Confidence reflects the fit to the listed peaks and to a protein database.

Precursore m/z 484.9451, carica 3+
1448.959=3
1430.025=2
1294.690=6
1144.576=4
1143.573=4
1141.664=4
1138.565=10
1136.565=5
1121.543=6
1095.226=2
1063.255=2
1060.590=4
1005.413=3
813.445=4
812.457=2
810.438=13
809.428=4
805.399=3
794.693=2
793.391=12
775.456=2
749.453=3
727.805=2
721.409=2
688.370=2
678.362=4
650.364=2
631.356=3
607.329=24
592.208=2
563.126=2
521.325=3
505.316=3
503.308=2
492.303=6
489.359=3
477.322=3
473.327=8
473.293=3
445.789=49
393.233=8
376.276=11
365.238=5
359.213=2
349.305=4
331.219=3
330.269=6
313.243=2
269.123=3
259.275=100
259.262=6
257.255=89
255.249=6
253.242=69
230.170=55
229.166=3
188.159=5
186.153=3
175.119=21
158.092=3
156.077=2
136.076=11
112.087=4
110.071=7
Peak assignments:
175.119,y1
775.456,y4
1060.590,y7
393.233,b1
492.303,b2
607.329,b3
678.362,b4
793.391,b5
158.092,y1-NH3
365.238,a1
112.087,imm R-NH3
136.076,imm Y
230.170,intact tag
Ranked matches:
  [+229.1629]-YVDADK[+229.1629]QR: 99%
From protein: FERM domain-containing protein (MGAL_10B020586, A0A8B6CA82)
Position in protein: 61-68
Organism: Mytilus galloprovincialis
Neutral mass: 1451.813 Da
Order not fixed by the main ion series: K6-Q7

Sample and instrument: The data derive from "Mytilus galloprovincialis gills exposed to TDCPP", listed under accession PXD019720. The sample under study is from Mytilus galloprovincialis. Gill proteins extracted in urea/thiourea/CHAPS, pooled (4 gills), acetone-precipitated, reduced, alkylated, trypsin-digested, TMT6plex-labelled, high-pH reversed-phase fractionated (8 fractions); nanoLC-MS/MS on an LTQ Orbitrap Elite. Proteolytic enzyme: trypsin. Run on LTQ Orbitrap Elite.